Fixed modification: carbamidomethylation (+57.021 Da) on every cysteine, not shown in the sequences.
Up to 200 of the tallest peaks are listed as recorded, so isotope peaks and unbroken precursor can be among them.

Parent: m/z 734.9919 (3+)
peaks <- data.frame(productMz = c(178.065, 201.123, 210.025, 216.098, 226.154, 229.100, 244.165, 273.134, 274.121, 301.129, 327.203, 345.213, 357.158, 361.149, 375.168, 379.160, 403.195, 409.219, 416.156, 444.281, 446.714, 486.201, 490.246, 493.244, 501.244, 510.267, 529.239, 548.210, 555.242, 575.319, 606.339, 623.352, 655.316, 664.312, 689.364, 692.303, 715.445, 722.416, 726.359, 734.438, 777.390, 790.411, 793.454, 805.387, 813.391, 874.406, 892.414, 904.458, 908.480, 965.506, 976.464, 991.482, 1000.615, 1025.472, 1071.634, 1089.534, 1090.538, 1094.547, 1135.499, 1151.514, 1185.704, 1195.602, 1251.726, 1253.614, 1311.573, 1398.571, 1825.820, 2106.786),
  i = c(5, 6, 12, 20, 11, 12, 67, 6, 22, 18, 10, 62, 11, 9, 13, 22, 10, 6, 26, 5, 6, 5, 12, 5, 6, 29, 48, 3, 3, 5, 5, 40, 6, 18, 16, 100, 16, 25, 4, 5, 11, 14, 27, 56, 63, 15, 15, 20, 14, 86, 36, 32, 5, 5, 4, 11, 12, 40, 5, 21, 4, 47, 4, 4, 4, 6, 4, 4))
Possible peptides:
- HYDIYISCCSNTNMVTPK [99%]
Formula: C93H143N25O31S3
Bonds covered: 15 of 17
Observed mass: 2201.954 Da
Order taken from the database: H1-Y2, P17-K18
Peak identities: {"201.12": "IS internal", "216.10": "NT internal", "226.15": "y_2-H2O", "244.17": "y_2", "273.13": "a_2", "301.13": "b_2", "327.20": "y_3-H2O", "345.21": "y_3", "403.20": "b_6²⁺", "416.16": "b_3", "444.28": "y_4", "446.71": "b_7²⁺", "501.24": "a_4", "529.24": "b_4", "555.24": "YDIY internal", "575.32": "y_5", "664.31": "a_5", "689.36": "y_6", "692.30": "b_5", "777.39": "a_6", "790.41": "y_7", "805.39": "b_6", "874.41": "b_7-H2O", "892.41": "b_7", "904.46": "y_8", "991.48": "y_9", "1151.51": "y_10", "1398.57": "y_12"}
Probable second peptide in the scan: AAMTEGDAVITAYR, 2+, precursor 734.86. Ions: b_3 274.12, b_4 375.17, y_3 409.22, y_4 510.27, y_5 623.35, y_6 722.42, y_7 793.45, y_8 908.48, y_9 965.51, y_10 1094.55

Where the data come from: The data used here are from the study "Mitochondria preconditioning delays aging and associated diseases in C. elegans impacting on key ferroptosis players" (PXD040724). The sample comes from Caenorhabditis elegans. About 4000 worms per sample lysed with a TissueLyser II, in-solution tryptic digestion, micro-SPE clean-up, LC-MS/MS on a Q Exactive. The sample: material: whole worms; extract: tryptic digest of worm lysate. The digest was prepared with trypsin. The mass spectrometer used for acquisition was Q Exactive.